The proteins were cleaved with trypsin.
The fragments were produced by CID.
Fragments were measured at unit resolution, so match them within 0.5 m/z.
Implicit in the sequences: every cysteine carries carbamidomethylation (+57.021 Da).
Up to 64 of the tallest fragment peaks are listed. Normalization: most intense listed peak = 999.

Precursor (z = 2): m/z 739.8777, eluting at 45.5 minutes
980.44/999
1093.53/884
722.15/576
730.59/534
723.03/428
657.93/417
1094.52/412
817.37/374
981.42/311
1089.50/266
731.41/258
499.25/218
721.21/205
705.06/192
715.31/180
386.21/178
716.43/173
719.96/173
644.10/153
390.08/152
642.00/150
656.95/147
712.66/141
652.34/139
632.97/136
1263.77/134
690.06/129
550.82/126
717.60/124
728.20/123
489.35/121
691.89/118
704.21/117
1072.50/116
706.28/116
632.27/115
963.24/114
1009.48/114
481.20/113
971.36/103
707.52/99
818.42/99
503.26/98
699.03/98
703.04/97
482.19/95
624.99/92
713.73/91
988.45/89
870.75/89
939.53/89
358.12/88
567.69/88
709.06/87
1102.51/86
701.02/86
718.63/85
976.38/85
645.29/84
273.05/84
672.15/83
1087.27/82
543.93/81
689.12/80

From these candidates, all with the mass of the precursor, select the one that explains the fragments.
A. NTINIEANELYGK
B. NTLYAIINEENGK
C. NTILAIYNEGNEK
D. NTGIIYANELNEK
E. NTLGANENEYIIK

Answer: D
Matched b and y ions stand at 4 for A, 3 for B, 5 for C, 12 for D and 5 for E.

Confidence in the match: 99%
Peak identities:
- 390.08: y3 +NEK
- 503.26: y4 +L
- 632.27: y5 +E
- 817.37: y7 +AN
- 980.44: y8 +Y
- 1093.53: y9 +I
- 1263.77: y11 +GI
- 273.05: b3 +NTG
- 386.21: b4 +I
- 499.25: b5 +I
- 976.38: b9
- 1089.50: b10 +L
- 481.20: b5-H2O
- 715.31: b7-H2O
- 1072.50: b10-NH3
- 358.12: a4
- 730.59: prec-H2O^2+
- 818.42: y7 isotope
- 981.42: y8 isotope
- 1094.52: y9 isotope